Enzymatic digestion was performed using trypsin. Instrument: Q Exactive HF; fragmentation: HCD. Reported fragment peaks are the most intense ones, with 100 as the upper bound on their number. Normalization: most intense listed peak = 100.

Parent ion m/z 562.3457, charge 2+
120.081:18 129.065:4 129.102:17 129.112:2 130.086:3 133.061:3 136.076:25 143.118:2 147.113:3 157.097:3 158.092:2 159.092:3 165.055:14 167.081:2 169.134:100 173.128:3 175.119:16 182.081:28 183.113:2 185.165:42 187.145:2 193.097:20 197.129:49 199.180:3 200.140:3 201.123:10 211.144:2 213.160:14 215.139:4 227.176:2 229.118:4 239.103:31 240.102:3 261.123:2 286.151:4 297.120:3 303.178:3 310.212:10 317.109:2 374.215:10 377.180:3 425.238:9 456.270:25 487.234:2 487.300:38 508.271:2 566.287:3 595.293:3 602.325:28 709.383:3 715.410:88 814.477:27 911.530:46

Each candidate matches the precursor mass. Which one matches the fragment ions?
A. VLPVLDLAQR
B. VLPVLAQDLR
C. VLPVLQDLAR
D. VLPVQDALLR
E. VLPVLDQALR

The peptide is VLPVLDLAQR (A). b and y ion matches: 11 for A, 8 for B, 8 for C, 7 for D and 9 for E.

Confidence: near certain
Labelled peaks:
- y1-NH3, 158.092
- int. PV-CO, 169.134
- y1, 175.119
- a2, 185.165
- int. PV, 197.129
- int. LD-CO, 201.123
- int. LP, 211.144
- b2, 213.160
- int. LD, 229.118
- y2-NH3, 286.151
- y2, 303.178
- b3, 310.212
- y3, 374.215
- int. PVLD, 425.238
- y8++, 456.270
- y4, 487.300
- y5, 602.325
- y6, 715.410
- y7, 814.477
- y8, 911.530